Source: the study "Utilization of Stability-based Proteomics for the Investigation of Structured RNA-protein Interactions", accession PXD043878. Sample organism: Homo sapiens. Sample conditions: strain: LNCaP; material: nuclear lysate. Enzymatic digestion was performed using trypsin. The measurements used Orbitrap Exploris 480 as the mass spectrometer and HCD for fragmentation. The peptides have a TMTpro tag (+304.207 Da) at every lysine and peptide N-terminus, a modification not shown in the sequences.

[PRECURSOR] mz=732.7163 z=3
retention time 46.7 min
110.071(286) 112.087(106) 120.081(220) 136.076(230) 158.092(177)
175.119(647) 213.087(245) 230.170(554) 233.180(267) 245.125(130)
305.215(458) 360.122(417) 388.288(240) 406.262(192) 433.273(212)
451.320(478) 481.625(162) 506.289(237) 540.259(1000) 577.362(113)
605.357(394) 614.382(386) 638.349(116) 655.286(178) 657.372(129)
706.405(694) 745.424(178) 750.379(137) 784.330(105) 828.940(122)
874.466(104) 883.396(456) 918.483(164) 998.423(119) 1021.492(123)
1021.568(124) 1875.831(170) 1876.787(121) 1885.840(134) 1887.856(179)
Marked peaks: {"y1": 175.119, "y4": 540.259, "y5": 655.286, "y6": 784.330, "y7": 883.396, "y8": 998.423, "b1": 406.262, "b3": 638.349, "b6(2+)": 657.372, "b9(2+)": 828.940, "y1-NH3": 158.092, "y2-NH3": 245.125, "imm R-NH3": 112.087, "imm F": 120.081, "tag ion": 305.215}
Rank 1: TMTQKDVEDMFSR (0.99)
PTMs: only the fixed ones
Formula: C81[13C]14H156N20[15N]4O30S2
Precursor error: +2.7 ppm
Share of listed intensity explained: 40%
Backbone bonds with an ion: 8 of 12
Organism: Homo sapiens
Residues whose order the peaks leave open: M2-T3, Q4-K5, M10-S12